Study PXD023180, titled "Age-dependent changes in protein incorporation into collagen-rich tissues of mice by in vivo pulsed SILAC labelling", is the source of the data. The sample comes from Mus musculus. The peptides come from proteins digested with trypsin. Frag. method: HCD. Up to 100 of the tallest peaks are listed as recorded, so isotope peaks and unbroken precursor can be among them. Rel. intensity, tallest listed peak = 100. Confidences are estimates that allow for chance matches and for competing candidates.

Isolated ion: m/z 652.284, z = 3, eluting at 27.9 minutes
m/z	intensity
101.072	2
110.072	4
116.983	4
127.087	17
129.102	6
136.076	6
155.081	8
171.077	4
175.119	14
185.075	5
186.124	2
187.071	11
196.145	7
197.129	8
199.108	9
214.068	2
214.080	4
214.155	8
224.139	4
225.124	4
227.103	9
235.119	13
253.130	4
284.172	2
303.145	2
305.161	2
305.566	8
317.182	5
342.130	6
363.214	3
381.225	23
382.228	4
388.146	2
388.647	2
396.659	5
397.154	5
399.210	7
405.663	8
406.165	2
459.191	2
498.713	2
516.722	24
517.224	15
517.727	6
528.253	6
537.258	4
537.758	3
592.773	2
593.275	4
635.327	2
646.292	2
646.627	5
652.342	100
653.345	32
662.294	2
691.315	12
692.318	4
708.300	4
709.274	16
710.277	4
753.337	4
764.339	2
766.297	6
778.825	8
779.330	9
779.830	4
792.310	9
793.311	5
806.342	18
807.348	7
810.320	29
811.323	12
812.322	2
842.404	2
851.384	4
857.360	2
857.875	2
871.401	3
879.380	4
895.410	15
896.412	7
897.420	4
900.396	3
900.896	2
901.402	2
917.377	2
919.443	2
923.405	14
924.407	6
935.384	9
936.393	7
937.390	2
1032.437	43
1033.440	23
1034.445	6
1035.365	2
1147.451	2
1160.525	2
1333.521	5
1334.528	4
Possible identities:
  YRC[Carbamidomethyl]NDTIPEDYESHR, confident, 99%
Modified residues: carbamidomethylation on C3 | Chemical formula: C81H119N25O30S | Calculated monoisotopic mass: 1953.8275 Da | Explained intensity: 52% | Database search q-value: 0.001
Ion assignments: 1032.437 = y8 | 810.320 = b6 | 516.722 = y8++ | 1033.440 = y8 isotope | 806.342 = y6 | 709.274 = b5 | 895.410 = a7 | 517.224 = y8++ isotope | 923.405 = b7 | 175.119 = y1 | 691.315 = y5 | 811.323 = b6 isotope | 792.310 = b6-H2O | 935.384 = y7 | 779.330 = b12++ isotope | 199.108 = int(PE-CO) | 227.103 = int(PE) | 405.663 = b6++ | 778.825 = b12++ | 896.412 = a7 isotope | 807.348 = y6 isotope | 936.393 = y7 isotope | 399.210 = y3 | 924.407 = b7 isotope | 342.130 = int(PED) | 136.076 = imm. Y | 528.253 = y4 | 517.727 = y8++ 2nd isotope | 1034.445 = y8 2nd isotope | 793.311 = b6-H2O isotope | 397.154 = b6-NH3++ | 396.659 = b6-H2O++ | 110.072 = imm. H | 710.277 = b5 isotope | 779.830 = b12++ 2nd isotope | 897.420 = a7 2nd isotope | 692.318 = y5 isotope | 937.390 = y7 2nd isotope | 917.377 = y7-H2O | 812.322 = b6 2nd isotope | 459.191 = y7-H2O++ | 406.165 = b6++ isotope | 303.145 = b2-NH3